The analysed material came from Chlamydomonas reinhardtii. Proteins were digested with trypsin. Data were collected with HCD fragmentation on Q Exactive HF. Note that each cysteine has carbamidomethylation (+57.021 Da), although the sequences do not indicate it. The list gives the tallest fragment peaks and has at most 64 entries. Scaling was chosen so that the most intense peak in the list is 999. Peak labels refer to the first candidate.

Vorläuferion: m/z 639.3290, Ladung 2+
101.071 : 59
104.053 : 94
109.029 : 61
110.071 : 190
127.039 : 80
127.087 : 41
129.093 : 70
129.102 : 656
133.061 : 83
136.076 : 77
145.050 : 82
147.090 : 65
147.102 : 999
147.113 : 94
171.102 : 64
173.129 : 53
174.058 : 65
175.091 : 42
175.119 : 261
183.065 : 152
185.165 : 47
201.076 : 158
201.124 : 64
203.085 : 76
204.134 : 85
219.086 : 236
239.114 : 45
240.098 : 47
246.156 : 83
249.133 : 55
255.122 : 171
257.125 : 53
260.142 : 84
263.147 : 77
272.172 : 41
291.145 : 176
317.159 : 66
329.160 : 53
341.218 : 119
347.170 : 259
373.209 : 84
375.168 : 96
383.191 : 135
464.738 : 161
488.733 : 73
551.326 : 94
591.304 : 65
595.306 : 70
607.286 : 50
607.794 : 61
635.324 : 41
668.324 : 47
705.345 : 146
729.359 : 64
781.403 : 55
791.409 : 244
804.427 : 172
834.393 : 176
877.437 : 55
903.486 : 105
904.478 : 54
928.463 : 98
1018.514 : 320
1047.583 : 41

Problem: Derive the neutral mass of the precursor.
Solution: That works out to 1276.643 Da: (m/z − 1.00728) × 2.

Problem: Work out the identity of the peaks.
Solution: 175.119 y1 +R | 591.304 y5 | 705.345 y6 +N | 804.427 y7 +V | 903.486 y8 +V | 1018.514 y9 +D | 260.142 b2 +MK | 375.168 b3 +D | 347.170 a3 | 104.053 imm. M

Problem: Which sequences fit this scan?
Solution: MKDVVNTVSER, 99%

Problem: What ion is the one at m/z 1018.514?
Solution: At m/z 1018.514 the ion is y9, which denotes the last 9 residues (DVVNTVSER), charge 1+.

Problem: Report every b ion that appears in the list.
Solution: b2 and b3.